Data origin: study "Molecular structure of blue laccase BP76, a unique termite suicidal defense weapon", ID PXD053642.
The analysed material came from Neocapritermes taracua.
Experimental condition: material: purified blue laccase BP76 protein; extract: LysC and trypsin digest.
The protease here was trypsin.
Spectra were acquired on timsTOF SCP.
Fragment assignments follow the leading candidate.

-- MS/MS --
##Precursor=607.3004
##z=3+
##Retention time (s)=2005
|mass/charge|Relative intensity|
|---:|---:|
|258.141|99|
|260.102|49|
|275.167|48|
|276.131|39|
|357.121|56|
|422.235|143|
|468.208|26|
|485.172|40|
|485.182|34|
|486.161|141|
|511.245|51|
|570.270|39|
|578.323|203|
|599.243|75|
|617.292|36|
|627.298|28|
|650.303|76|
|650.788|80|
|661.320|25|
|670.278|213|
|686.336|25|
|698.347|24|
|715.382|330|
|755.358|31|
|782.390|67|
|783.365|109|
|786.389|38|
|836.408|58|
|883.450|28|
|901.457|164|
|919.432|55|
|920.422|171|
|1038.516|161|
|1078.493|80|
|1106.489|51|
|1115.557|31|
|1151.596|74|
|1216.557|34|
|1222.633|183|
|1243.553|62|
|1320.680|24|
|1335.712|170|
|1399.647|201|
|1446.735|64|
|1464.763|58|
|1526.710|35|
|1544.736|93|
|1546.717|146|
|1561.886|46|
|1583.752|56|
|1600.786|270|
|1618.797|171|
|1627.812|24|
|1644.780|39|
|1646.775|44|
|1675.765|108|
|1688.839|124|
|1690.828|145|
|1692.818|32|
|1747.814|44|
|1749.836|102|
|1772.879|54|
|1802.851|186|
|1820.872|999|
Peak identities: 275.167 y2 +QK, 422.235 y3 +F, 578.323 y5 +GV, 715.382 y6 +H, 901.457 y7 +W, 1038.516 y8 +H, 1151.596 y9 +I, 1222.633 y10 +A, 1335.712 y11 +L, 1446.735 y12 +E[Dehydrated], 1688.839 y15 +AGN, 260.102 b3 +MAG, 485.182 b5 +NE[Dehydrated], 782.390 b8 +LAI, 919.432 b9 +H, 650.303 b12 2+ +WHG, 258.141 y2-NH3, 698.347 y6-NH3, 511.245 y8-NH3 2+, 1600.786 y14-NH3, 836.408 y15-NH3 2+, 357.121 b4-NH3
Peptide candidates:
1. MAGNE[Dehydrated]LAIHWHGVFQK, probability 0.85
2. something else, probability 0.15
Modifications: dehydration on E5 | Formula: C84H122N24O20S | Monoisotopic mass: 1818.8988 Da | Bond coverage: 13 of 15 | Protein match: Laccase BP76 (A0A0S3AND7) | Protein positions: 130-145 | Neutral mass: 1818.879 Da